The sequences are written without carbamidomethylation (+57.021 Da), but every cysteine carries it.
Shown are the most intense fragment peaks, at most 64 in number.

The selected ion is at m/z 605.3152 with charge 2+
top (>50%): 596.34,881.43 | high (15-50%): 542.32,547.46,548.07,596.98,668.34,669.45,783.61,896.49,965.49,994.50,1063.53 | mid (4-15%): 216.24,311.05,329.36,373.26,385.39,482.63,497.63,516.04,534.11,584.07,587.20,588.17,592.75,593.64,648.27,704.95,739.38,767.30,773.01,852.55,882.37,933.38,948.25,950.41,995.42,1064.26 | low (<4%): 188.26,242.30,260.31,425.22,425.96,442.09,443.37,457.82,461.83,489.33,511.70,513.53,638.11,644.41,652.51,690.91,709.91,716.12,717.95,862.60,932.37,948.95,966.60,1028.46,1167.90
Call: NTINVS(ph)QLLK (prob. 99%)
Modifications: phosphorylation on S6 | Calculated mass: 1208.6166 Da | Share of listed intensity explained: 63% | Bond coverage: 7 of 9
Interpreted peaks:
- b2, 216.24
- y2, 260.31
- b3, 329.36
- y3, 373.26
- b4-H2O, 425.22
- b4, 443.37
- y8++, 497.63
- b5, 542.32
- parent-H2O++, 596.34
- y5, 668.34
- b7-H3PO4, 739.38
- y6, 767.30
- y7-H3PO4, 783.61
- b8-H3PO4, 852.55
- y7, 881.43
- y7 iso1, 882.37
- y8-H3PO4, 896.49
- b8-H2O, 932.37
- b8-NH3, 933.38
- b8, 950.41
- b9-H3PO4, 965.49
- b9-H3PO4 iso1, 966.60
- y8, 994.50
- y8 iso1, 995.42
- b9, 1063.53

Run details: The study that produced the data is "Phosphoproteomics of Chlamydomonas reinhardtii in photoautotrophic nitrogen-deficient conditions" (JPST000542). Phosphopeptide-enriched digests of Chlamydomonas cells analysed by LC-MS/MS on an LTQ Orbitrap. Experimental condition: organism: Chlamydomonas reinhardtii; material: cells; genotype: tar1-1 mutant; medium: photoautotrophic, nitrogen-deficient, air with 5% CO2. Protein digestion was performed with trypsin. MS instrument: LTQ Orbitrap. MS2 resolution: low (0.5 m/z tolerance).